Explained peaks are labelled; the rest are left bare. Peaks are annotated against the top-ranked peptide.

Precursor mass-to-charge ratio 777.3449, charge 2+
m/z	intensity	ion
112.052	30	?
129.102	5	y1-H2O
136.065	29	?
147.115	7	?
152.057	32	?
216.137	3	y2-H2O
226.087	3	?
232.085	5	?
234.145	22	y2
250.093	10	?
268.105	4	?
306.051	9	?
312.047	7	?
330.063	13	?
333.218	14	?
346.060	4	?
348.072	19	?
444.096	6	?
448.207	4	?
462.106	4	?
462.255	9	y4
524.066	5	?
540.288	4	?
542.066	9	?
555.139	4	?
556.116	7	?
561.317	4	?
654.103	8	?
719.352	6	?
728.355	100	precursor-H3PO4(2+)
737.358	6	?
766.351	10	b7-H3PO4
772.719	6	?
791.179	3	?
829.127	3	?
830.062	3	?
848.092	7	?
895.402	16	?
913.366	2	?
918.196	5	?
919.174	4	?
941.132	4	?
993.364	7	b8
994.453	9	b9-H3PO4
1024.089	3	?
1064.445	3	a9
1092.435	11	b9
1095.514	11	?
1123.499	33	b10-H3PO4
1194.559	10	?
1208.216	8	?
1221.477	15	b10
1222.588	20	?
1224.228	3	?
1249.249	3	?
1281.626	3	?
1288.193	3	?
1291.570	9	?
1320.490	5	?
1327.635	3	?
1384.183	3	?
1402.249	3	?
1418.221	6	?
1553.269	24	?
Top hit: RGPQEES[Phospho]EVEVSK 0.99
Mods: phosphorylation on S7
Molecular formula: C60H101N18O28P
Calculated mass: 1552.6770 Da
Share of listed intensity explained: 35%
Order taken from the database: R1-E8, S12-K13

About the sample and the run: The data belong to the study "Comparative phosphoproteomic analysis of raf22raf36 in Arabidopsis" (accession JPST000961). Taxonomy: Arabidopsis thaliana. Proteins were digested with trypsin. The instrument was TripleTOF 5600.